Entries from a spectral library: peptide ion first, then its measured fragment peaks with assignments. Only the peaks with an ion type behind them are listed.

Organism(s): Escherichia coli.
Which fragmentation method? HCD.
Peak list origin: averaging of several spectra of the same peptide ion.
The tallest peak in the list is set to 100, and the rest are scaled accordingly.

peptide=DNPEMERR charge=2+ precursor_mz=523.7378
84.045	8	imm E-H2O
87.056	4	imm N
88.040	13	a1
102.055	5	imm E
112.087	14	imm R-NH3
175.119	50	y1
199.108	5	PE-CO internal
202.082	7	a2
212.067	5	b2-H2O
213.051	7	b2-NH3
227.102	10	PE internal
230.077	17	b2
296.155	12	y4^2+
331.220	21	y2
400.690	31	y6-NH3^2+
409.203	62	y6^2+
443.236	4	y3-NH3
457.711	18	y7-NH3^2+
466.224	100	y7^2+
487.186	4	PEME internal
515.224	15	precursor-NH3^2+
574.277	10	y4-NH3
591.303	5	y4
703.319	7	y5-NH3
800.372	14	y6-NH3
817.399	8	y6
Certainty: 99%

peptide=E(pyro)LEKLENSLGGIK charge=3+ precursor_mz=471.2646
102.055	36	imm E
129.102	81	y1-H2O
130.086	21	y1-NH3
147.113	46	y1
197.128	51	a2
225.123	16	b2
244.093	12	EN internal
260.197	11	y2
317.217	10	y3
374.239	100	y4
482.259	8	b4
487.323	24	y5
529.813	7	y10^2+
574.356	20	y6
577.334	16	b5-H2O
595.345	25	b5
688.397	18	y7
724.387	15	b6
838.431	8	b7
908.440	7	b8-NH3
Certainty: 99%

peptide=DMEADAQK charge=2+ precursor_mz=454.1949
101.071	7	imm Q
102.055	4	imm E
104.053	7	imm M
129.102	49	y1-H2O
130.086	14	y1-NH3
147.112	24	y1
200.103	7	AQ internal
219.079	100	a2
229.064	4	b2-H2O
247.074	18	b2
257.160	7	y2-H2O
258.108	4	ADA internal
258.144	12	y2-NH3
275.170	9	y2
298.102	8	EAD-H2O internal
316.114	6	EAD internal
346.207	19	y3
376.118	4	b3
386.164	4	ADAQ internal
387.149	6	EADA internal
461.234	12	y4
532.270	37	y5
643.303	18	y6-H2O
661.313	60	y6
Certainty: 99%